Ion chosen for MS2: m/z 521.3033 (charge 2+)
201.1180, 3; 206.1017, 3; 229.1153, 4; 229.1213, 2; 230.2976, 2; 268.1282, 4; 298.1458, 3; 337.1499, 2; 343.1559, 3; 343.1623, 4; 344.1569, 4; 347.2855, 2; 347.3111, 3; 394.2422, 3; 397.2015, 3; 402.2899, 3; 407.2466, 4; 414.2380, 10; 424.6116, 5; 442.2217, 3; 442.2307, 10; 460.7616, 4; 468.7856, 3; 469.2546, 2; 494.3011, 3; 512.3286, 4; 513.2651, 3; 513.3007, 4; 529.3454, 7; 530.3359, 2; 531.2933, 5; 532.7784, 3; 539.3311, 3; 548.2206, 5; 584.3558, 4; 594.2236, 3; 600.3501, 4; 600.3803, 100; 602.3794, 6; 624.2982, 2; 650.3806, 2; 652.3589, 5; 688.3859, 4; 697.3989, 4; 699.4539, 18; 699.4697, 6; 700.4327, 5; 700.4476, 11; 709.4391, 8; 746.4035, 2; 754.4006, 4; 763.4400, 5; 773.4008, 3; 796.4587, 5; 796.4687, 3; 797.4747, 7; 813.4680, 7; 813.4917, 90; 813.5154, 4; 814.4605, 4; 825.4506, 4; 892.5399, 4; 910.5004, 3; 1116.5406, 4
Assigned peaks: y4 at 529.3454 | y5 +A at 600.3803 | y6 +V at 699.4539 | y7 +N at 813.4917 | y7++ at 407.2466 | b2 +DI at 229.1153 | b3 +N at 343.1623 | b4 +V at 442.2307 | b5 +A at 513.2651 | b7 +QL at 754.4006 | y4-NH3 at 512.3286 | y7-NH3 at 796.4687 | b6-NH3 at 624.2982
Candidate: DINVAQLIR - confident
Modified residues: none | Molecular formula: C45H80N14O14 | Share of listed intensity explained: 55% | Backbone bonds with an ion: 5 of 8 | Source protein: glutamine--fructose-6-phosphate transaminase (isomerizing) (NEF87_001824, A0ABY6HSU1) | Position in protein: 13-21 | Taxon: Candidatus Lokiarchaeum | Order not shown by the fragments: D1-I2, Q6-L7, I8-R9

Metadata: The biological material was derived from Candidatus Lokiarchaeum ossiferum. Sample conditions: material: formaldehyde-crosslinked cell lysate; treatment: anti-Lokiactin antibody pull-down; extract: immunoprecipitation, on-bead digest. The digest was prepared with trypsin. Mass spectrometer used: timsTOF HT.